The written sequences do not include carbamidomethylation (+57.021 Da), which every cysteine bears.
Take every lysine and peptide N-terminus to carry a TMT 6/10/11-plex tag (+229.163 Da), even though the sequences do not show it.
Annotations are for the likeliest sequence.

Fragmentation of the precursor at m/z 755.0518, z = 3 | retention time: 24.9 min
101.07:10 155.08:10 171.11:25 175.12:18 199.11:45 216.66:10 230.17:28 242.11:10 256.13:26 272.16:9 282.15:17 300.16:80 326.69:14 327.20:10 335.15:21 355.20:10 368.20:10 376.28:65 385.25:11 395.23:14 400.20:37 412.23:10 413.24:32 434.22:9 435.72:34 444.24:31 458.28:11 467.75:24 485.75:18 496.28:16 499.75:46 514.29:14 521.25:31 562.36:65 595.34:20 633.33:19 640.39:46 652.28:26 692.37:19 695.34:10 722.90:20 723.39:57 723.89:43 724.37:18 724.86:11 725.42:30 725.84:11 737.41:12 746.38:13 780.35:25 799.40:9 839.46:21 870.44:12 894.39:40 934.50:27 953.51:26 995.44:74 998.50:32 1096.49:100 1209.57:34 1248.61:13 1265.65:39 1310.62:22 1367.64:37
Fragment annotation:
- 376.28: y1 +K
- 562.36: y2 +W
- 725.42: y3 +Y
- 839.46: y4 +N
- 953.51: y5 +N
- 1265.65: y8 +PSQ
- 633.33: y8^2+
- 458.28: b2 +EV
- 595.34: b3 +H
- 326.69: b4^2+ +G
- 799.40: b5 +M(+15.99)
- 400.20: b5^2+
- 870.44: b6 +A
- 435.72: b6^2+
- 998.50: b7 +Q
- 499.75: b7^2+
- 724.37: y10-NH3^2+
- 934.50: b7-CH4SO
- 101.07: Imm-Q
- 230.17: tag ion
Putative peptide: EVHGM(+15.99)AQPSQNNYWK, near certain
Mods: oxidation on M5
Calculated monoisotopic mass: 2262.1257 Da
Taxon: Rattus norvegicus
Observed mass: 2262.134 Da

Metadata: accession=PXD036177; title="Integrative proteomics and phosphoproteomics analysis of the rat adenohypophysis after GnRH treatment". Sample species: Rattus norvegicus. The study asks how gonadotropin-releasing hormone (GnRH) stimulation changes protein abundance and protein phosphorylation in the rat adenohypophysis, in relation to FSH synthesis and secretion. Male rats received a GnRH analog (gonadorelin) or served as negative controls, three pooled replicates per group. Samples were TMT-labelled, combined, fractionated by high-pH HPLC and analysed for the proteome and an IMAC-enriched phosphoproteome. Experimental condition: material: adenohypophysis; multiplexed conditions: negative control and GnRH (gonadorelin) treated. Proteolysis was carried out with trypsin. Spectra were recorded on Q Exactive HF using HCD fragmentation.